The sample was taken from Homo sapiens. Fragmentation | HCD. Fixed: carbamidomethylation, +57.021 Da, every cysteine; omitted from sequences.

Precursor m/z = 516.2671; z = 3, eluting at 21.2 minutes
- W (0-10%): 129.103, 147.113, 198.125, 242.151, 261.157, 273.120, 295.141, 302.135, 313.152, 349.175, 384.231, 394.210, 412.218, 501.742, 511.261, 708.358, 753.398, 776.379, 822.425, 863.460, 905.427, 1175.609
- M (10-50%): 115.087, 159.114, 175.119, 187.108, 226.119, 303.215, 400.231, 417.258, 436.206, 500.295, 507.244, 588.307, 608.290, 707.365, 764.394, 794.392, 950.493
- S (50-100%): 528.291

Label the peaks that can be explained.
[(147.113, "y1"), (349.175, "y3"), (436.206, "y4"), (507.244, "y5"), (608.290, "y6"), (707.365, "y7"), (794.392, "y8"), (400.231, "b4"), (528.291, "b5"), (753.398, "b7"), (129.103, "y1-18"), (776.379, "y8-18"), (905.427, "y9-17"), (501.742, "y10-17^2"), (511.261, "b5-17"), (822.425, "b8-18"), (500.295, "a5"), (159.114, "int VS-28"), (187.108, "int VS"), (198.125, "int QP-28"), (226.119, "int QP"), (273.120, "int SGQ"), (295.141, "int PQS-18"), (313.152, "int PQS"), (412.218, "int PQSV")]

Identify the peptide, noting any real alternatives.
RVSGQPQSVTASSDK (confident, 99%)

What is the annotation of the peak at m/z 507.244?
m/z 507.244 is identified as y5, representing the last 5 residues (ASSDK), charge 1+.

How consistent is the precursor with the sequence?
Calculation gives m/z 516.2655, hence an error of +3.1 ppm.

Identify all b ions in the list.
b4, b5 and b7.

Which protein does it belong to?
ADP-ribosylation factor GTPase-activating protein 1 (ARFGAP1, Q8N6T3), residues 148 to 162.